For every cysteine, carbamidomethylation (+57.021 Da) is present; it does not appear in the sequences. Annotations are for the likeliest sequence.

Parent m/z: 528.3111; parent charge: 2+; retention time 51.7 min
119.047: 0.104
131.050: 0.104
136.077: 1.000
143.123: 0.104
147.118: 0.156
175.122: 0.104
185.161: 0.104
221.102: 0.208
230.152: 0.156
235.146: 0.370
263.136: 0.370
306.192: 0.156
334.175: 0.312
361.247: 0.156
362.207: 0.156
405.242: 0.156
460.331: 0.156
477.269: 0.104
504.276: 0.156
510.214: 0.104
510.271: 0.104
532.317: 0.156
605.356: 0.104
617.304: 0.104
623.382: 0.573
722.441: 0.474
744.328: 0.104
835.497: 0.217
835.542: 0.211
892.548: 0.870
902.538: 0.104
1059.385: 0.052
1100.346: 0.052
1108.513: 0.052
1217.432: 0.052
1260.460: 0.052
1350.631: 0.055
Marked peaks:
136.077 Imm-Y
892.548 y8
623.382 y5
722.441 y6
334.175 b3
835.542 y7
230.152 y2-H2O
361.247 y3
362.207 internal-VYV
477.269 internal-YVIT
605.356 y5-H2O
ID: YGLVYVITK
Probability correct: 99%
Mods: none; Formula: C52H82N10O13; Monoisotopic mass: 1054.6063 Da; Mass error: +1.3 ppm; Intensity explained: 54%; Backbone bonds with an ion: 5 of 8; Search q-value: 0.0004; Order not fixed by the main ion series: Y5-V6, I7-K9

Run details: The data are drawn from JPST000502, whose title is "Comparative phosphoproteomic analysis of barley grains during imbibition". The sample was digested using trypsin. Spectra from TripleTOF 5600.